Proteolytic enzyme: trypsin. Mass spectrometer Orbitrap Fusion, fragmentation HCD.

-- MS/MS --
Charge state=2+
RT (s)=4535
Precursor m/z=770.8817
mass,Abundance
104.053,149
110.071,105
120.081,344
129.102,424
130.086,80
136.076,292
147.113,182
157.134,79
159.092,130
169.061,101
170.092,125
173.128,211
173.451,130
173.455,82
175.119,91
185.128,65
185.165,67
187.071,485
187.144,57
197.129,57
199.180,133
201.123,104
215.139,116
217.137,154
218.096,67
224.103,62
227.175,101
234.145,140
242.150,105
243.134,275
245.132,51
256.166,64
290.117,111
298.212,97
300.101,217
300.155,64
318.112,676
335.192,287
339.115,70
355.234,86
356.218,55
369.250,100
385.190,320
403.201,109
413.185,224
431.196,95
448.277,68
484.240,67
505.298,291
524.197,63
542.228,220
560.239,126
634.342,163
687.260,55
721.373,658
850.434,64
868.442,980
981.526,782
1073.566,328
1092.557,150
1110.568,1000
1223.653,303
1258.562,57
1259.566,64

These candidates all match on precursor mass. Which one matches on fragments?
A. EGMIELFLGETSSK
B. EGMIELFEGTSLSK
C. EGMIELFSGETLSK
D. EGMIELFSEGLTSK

EGMIELFSEGLTSK, listed as D.

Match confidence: confident
Fragment matches:
104.053: imm. M
120.081: imm. F
129.102: y1-H2O
130.086: y1-NH3
147.113: y1
169.061: b2-H2O
187.071: b2
187.144: int LT-CO
197.129: int LT-H2O
215.139: int LT
217.137: int MI-CO
234.145: y2
243.134: int IE
245.132: int MI
290.117: a3
300.101: b3-H2O
300.155: int EGL
318.112: b3
335.192: y3
356.218: int IEL
403.201: a4
413.185: b4-H2O
431.196: b4
448.277: y4
505.298: y5
542.228: b5-H2O
560.239: b5
634.342: y6
721.373: y7
850.434: y8-H2O
868.442: y8
981.526: y9
1092.557: y10-H2O
1110.568: y10
1223.653: y11